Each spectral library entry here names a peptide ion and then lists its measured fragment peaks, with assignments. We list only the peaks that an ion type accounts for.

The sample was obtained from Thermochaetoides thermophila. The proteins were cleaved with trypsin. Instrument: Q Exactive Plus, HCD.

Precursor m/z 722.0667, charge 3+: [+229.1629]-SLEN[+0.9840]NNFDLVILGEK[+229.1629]
- 120.0804/16 "imm. F"
- 185.1639/2 "internal LV-CO"
- 201.1225/2 "internal DL-CO"
- 213.1586/2 "internal LV"
- 229.1174/2 "internal DL"
- 230.1694/13 "whole tag"
- 243.1329/2 "internal LE"
- 262.1172/2 "internal NF"
- 263.1016/5 "internal FD"
- 376.2743/23 "y1"
- 377.1440/5 "internal NFD"
- 430.2845/8 "b2"
- 505.3163/17 "y2"
- 559.3270/20 "b3"
- 562.3380/100 "y3"
- 674.3552/10 "b4"
- 675.4216/47 "y4"
- 788.3975/14 "b5"
- 788.5060/29 "y5"
- 884.4235/3 "b6-H2O"
- 885.4174/12 "b6-NH3"
- 887.5731/8 "y6"
- 902.4395/24 "b6"
- 1049.5059/5 "b7"
- 1115.6846/2 "y8"
- 1147.5121/2 "b8-NH3"
- 1164.5328/65 "b8"
- 1277.6166/26 "b9"
- 1376.6860/12 "b10"
- 1489.7747/2 "b11"
Match probability: 0.95

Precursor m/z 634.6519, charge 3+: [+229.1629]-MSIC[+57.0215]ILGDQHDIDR
- 110.0711/12 "imm. H"
- 133.0428/33 "imm. C(cam)"
- 175.1187/30 "y1"
- 230.1699/10 "whole tag"
- 290.1451/5 "y2"
- 328.1609/12 "y5 2+"
- 361.2099/6 "b1"
- 383.1850/8 "y6-H2O 2+"
- 383.6768/12 "y6-NH3 2+"
- 403.2292/20 "y3"
- 448.2421/21 "b2"
- 449.7032/5 "y7 2+"
- 478.2144/12 "y8 2+"
- 518.2564/27 "y4"
- 533.3315/9 "a3"
- 534.7567/9 "y9 2+"
- 543.3151/5 "b3-H2O"
- 561.3260/65 "b3"
- 655.3154/28 "y5"
- 693.3618/13 "a4"
- 721.3570/100 "b4"
- 750.3627/6 "b11 2+"
- 765.3632/4 "y6-H2O"
- 766.3488/15 "y6-NH3"
- 783.3743/23 "y6"
- 806.4462/11 "a5"
- 834.4412/51 "b5"
- 898.4011/13 "y7"
- 937.4116/3 "y8-H2O"
- 938.3980/6 "y8-NH3"
- 947.5255/9 "b6"
- 955.4219/73 "y8"
- 1004.5484/3 "b7"
- 1068.5063/31 "y9"
- 1119.5743/13 "b8"
- 1181.5897/5 "y10"
Match probability: 0.99

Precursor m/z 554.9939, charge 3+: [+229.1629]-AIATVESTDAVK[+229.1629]
- 102.0547/10 "imm. E"
- 171.0761/9 "internal ST-H2O"
- 189.0867/5 "internal ST"
- 199.0710/6 "internal ES-H2O"
- 217.0815/7 "internal ES"
- 229.1178/5 "internal VE"
- 230.1696/20 "whole tag"
- 286.1025/7 "internal STD-H2O"
- 288.1182/4 "internal TDA"
- 301.2065/5 "b1"
- 304.1128/6 "internal STD"
- 376.2747/100 "y1"
- 414.2904/11 "b2"
- 475.3430/73 "y2"
- 485.3275/24 "b3"
- 546.3803/57 "y3"
- 558.3824/3 "a4"
- 568.3644/34 "b4-H2O"
- 586.3751/85 "b4"
- 657.4487/6 "a5"
- 661.4073/43 "y4"
- 667.4339/17 "b5-H2O"
- 685.4435/67 "b5"
- 762.4554/11 "y5"
- 786.4908/4 "a6"
- 814.4856/50 "b6"
- 849.4867/12 "y6"
- 883.5076/12 "b7-H2O"
- 901.5172/7 "b7"
- 978.5327/3 "y7"
- 1117.5927/4 "b9"
Match probability: 0.99

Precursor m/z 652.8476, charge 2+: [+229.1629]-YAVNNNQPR
- 175.1192/17 "y1"
- 230.1697/100 "whole tag"
- 255.1447/36 "y2-NH3"
- 272.1710/17 "y2"
- 365.2374/14 "a1"
- 393.2325/30 "b1"
- 464.2686/37 "b2"
- 563.3375/25 "b3"
- 677.3806/23 "b4"
- 742.3582/18 "y6"
- 791.4241/20 "b5"
- 841.4241/20 "y7"
- 905.4680/25 "b6"
- 912.4633/52 "y8"
- 1005.5270/7 "a7"
- 1016.5002/7 "b7-NH3"
- 1033.5201/28 "b7"
Match probability: 0.99

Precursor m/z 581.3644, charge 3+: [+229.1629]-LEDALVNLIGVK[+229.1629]
- 200.1390/6 "internal NL-CO"
- 214.1182/10 "internal VN"
- 228.1336/3 "internal NL"
- 230.1697/5 "whole tag"
- 327.2015/2 "internal LVN"
- 341.2169/1 "internal NLI"
- 376.2747/25 "y1"
- 472.2967/2 "b2"
- 475.3431/15 "y2"
- 532.3645/100 "y3"
- 587.3232/10 "b3"
- 645.4485/37 "y4"
- 658.3597/33 "b4"
- 743.4501/5 "a5"
- 753.4344/1 "b5-H2O"
- 758.5324/5 "y5"
- 771.4436/82 "b5"
- 842.5226/1 "a6"
- 870.5124/32 "b6"
- 956.5587/3 "a7"
- 984.5547/52 "b7"
- 1069.6442/1 "a8"
- 1097.6389/10 "b8"
Match probability: 0.99